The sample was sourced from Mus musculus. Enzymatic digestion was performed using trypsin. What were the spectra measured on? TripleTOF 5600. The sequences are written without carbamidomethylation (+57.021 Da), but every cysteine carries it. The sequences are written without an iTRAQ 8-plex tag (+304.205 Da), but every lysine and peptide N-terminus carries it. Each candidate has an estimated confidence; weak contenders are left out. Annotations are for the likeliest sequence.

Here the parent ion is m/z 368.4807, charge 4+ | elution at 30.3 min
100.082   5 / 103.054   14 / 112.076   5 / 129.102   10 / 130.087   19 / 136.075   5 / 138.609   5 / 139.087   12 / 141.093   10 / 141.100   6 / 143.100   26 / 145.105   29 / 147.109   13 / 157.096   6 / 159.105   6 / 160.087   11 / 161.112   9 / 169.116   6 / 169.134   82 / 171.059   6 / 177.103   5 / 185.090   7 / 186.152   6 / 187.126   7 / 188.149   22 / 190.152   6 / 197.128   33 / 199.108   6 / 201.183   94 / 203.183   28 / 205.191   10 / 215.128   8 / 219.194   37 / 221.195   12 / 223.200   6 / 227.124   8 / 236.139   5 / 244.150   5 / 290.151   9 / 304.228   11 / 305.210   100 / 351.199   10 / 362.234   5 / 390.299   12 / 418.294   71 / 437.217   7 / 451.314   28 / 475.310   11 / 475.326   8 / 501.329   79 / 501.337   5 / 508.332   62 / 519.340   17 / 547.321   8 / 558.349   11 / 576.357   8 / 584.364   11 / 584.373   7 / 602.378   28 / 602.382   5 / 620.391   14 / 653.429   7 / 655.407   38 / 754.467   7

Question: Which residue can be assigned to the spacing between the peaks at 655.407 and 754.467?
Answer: The gap is 99.060, which matches valine (V), residue mass 99.068.

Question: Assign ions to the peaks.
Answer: 451.314 y1 +K | 508.332 y2 +G | 655.407 y3 +F | 754.467 y4 +V | 418.294 b1 +L | 519.340 b2 +T | 620.391 b3 +T | 501.337 b2-H2O | 602.382 b3-H2O | 390.299 a1 | 305.210 whole tag

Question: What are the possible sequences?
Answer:
  LTTPVFGK [99%]

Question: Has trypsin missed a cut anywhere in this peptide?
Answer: No, none.

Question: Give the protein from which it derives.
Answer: Lanosterol 14-alpha demethylase (Cyp51a1, Q8K0C4), residues 134 to 141.

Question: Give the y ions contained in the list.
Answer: y1, y2, y3 and y4.

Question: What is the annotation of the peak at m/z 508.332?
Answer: The signal at m/z 508.332 is annotated y2: the last 2 residues (GK), charge 1+.